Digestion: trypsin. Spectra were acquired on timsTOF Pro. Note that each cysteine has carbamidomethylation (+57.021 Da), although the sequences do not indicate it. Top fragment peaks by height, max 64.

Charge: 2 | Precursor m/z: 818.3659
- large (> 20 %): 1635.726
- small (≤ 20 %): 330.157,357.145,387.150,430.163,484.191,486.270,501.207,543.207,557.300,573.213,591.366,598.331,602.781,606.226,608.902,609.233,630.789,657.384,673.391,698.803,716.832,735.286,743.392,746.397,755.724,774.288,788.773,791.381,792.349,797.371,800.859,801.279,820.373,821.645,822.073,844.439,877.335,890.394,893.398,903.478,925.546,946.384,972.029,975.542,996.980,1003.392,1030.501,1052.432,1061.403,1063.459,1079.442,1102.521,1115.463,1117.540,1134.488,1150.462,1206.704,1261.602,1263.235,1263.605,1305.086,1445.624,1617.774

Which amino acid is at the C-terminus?
Arginine, written R.

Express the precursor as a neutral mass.
With 1.00728 as the proton mass, (m/z − 1.00728) × 2 = 1634.717 Da.

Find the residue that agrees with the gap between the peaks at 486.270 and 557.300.
The gap equals 71.030 and corresponds to alanine (A), which has a residue mass of 71.037.

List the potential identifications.
EGTSGSSEGTWAPVDR (firm, 99%)

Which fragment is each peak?
357.145 = b4-H2O | 486.270 = y4 | 501.207 = b6-H2O | 557.300 = y5 | 602.781 = y11^2 | 606.226 = b7 | 716.832 = y14-NH3^2 | 735.286 = b8 | 743.392 = y6 | 774.288 = b9-H2O | 844.439 = y7 | 1030.501 = y9 | 1061.403 = b11-H2O | 1079.442 = b11 | 1117.540 = y10 | 1150.462 = b12 | 1261.602 = y12

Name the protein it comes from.
Bromo domain-containing protein (AM588_10005688, A0A0W8DCW9), residues 1238 to 1253 (not unique: other genes encoding it, 6).